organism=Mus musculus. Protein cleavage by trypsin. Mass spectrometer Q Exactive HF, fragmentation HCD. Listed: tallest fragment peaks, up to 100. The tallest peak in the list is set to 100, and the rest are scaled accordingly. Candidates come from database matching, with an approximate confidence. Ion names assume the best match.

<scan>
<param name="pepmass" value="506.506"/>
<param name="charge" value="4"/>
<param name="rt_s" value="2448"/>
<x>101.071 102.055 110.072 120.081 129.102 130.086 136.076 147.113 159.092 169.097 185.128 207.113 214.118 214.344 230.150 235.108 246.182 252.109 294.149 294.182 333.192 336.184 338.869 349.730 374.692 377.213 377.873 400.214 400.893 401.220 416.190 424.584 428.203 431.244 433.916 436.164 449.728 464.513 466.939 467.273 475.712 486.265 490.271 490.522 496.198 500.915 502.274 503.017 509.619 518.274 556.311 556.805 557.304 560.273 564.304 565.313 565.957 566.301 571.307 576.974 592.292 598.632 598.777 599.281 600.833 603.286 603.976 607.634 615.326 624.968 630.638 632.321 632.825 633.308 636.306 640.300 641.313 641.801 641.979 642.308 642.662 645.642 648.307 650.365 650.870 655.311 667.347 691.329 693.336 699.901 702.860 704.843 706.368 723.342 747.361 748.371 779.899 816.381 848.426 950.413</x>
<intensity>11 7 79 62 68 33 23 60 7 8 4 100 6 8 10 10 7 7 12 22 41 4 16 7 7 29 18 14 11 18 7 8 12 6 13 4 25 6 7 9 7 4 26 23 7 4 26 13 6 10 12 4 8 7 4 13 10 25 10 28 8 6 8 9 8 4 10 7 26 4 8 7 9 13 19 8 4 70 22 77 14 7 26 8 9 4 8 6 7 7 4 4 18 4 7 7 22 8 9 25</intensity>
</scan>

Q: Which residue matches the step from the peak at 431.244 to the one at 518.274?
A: Here the gap is 87.030, a match for serine (S) with its residue mass of 87.032.

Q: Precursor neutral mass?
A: First m/z − 1.00728, then × 4: 2021.995 Da.

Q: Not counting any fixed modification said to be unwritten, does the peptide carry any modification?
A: No, none to report.

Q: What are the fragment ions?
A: 110.072 is imm. H | 129.102 is y1-H2O | 120.081 is imm. F | 147.113 is y1 | 130.086 is y1-NH3 | 648.307 is b10++ | 615.326 is y5 | 779.899 is y12++ | 294.182 is y2 | 641.979 is y15+++ | 706.368 is y11++ | 518.274 is y4 | 565.957 is y13+++ | 603.976 is y14+++ | 632.825 is y10++ | 848.426 is y13++ | 102.055 is imm. E | 431.244 is y3 | 214.118 is b2 | 704.843 is b11++ | 564.304 is y9++

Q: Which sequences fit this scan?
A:
  VNNHFFHRENLPSHFK | secure

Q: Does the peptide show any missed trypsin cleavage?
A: 1, on the C-terminal side of R8.